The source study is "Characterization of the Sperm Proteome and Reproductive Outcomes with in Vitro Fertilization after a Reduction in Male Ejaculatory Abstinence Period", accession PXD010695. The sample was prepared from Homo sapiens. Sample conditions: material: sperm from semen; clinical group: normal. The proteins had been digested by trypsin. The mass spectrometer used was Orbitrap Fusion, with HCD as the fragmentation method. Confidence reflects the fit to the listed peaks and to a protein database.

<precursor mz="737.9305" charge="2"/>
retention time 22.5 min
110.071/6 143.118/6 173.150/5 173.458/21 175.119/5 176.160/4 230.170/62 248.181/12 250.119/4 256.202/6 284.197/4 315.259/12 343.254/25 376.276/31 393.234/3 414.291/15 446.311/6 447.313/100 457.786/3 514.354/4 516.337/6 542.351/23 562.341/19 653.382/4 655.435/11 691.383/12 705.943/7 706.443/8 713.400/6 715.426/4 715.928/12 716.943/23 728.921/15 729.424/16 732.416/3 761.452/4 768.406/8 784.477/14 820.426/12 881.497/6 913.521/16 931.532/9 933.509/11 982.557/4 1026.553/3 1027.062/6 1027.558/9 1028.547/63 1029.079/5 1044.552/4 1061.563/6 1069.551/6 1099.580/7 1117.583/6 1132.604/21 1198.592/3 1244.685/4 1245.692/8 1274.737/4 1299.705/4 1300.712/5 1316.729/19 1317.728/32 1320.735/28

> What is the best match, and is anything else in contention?
- [+229.1629]-LAQLEEN[+0.9840]AK[+229.1629]: firm

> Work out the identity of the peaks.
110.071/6 [unassigned] 143.118/6 [unassigned] 173.150/5 [unassigned] 173.458/21 [unassigned] 175.119/5 [unassigned] 176.160/4 [unassigned] 230.170/62 [cleaved tag] 248.181/12 [unassigned] 250.119/4 [unassigned] 256.202/6 [unassigned] 284.197/4 [unassigned] 315.259/12 [a1] 343.254/25 [b1] 376.276/31 [y1] 393.234/3 [unassigned] 414.291/15 [b2] 446.311/6 [unassigned] 447.313/100 [y2] 457.786/3 [unassigned] 514.354/4 [a3] 516.337/6 [unassigned] 542.351/23 [b3] 562.341/19 [y3] 653.382/4 [unassigned] 655.435/11 [b4] 691.383/12 [y4] 705.943/7 [unassigned] 706.443/8 [unassigned] 713.400/6 [unassigned] 715.426/4 [unassigned] 715.928/12 [unassigned] 716.943/23 [unassigned] 728.921/15 [precursor-18^2+] 729.424/16 [precursor-18^2+ isotope] 732.416/3 [unassigned] 761.452/4 [unassigned] 768.406/8 [unassigned] 784.477/14 [b5] 820.426/12 [y5] 881.497/6 [unassigned] 913.521/16 [b6] 931.532/9 [unassigned] 933.509/11 [y6] 982.557/4 [unassigned] 1026.553/3 [unassigned] 1027.062/6 [unassigned] 1027.558/9 [unassigned] 1028.547/63 [b7] 1029.079/5 [unassigned] 1044.552/4 [unassigned] 1061.563/6 [y7] 1069.551/6 [unassigned] 1099.580/7 [b8] 1117.583/6 [unassigned] 1132.604/21 [y8] 1198.592/3 [unassigned] 1244.685/4 [unassigned] 1245.692/8 [unassigned] 1274.737/4 [unassigned] 1299.705/4 [unassigned] 1300.712/5 [unassigned] 1316.729/19 [unassigned] 1317.728/32 [unassigned] 1320.735/28 [unassigned]

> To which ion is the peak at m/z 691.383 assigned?
The peak at m/z 691.383 is assigned to y4, which represents the last 4 residues (ENAK), charge 1+.

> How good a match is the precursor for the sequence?
Against the calculated m/z of 737.9295, the error is +1.4 ppm.

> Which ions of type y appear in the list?
y1, y2, y3, y4, y5, y6, y7 and y8.

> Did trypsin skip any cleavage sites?
No missed sites.